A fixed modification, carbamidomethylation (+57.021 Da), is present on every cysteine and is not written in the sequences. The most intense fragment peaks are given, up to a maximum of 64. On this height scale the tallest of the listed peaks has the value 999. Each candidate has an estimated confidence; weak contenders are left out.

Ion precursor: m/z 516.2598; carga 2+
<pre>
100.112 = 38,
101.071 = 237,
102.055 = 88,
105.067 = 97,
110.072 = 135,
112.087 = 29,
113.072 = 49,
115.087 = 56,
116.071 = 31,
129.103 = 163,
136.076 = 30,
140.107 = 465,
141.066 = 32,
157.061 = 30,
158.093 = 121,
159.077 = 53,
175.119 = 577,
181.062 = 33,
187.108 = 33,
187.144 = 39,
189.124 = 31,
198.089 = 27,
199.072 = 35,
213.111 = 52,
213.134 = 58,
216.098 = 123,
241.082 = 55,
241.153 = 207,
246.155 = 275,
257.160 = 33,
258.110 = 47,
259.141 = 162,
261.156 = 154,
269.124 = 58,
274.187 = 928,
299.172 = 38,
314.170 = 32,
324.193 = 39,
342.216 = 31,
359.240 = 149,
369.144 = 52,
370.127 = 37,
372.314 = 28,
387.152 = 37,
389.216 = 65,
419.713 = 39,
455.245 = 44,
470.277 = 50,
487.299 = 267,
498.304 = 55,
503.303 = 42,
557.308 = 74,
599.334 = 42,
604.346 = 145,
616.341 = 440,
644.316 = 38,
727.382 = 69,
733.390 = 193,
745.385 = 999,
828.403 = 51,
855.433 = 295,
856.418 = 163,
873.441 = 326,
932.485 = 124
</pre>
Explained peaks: 175.119 [y(1)+ +R], 246.155 [y(2)+ +A], 359.240 [y(3)+ +I], 487.299 [y(4)+ +Q], 616.341 [y(5)+ +E], 745.385 [y(6)+ +E], 873.441 [y(7)+ +Q], 159.077 [b(2)+ +AS], 158.093 [y(1)-NH3+], 342.216 [y(3)-NH3+], 470.277 [y(4)-NH3+], 855.433 [y(7)-H2O+], 856.418 [y(7)-NH3+], 141.066 [b(2)-H2O+], 269.124 [b(3)-H2O+], 259.141 [a(3)+], 198.089 [SQ-H2O internal], 216.098 [SQ internal], 258.110 [QE internal], 387.152 [QEE internal], 101.071 [Q immonium], 102.055 [E immonium], 112.087 [R-NH3 immonium]
Match: ASQEEQIAR, almost certain
Formula: C41H70N14O17
Precursor error: +0.7 ppm
Share of listed intensity explained: 54%
Bond coverage: 7 of 8
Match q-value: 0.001
Neutral mass: 1030.505 Da
Order not shown by the fragments: A1-S2

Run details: The protease used was trypsin. The data come from Q Exactive HF.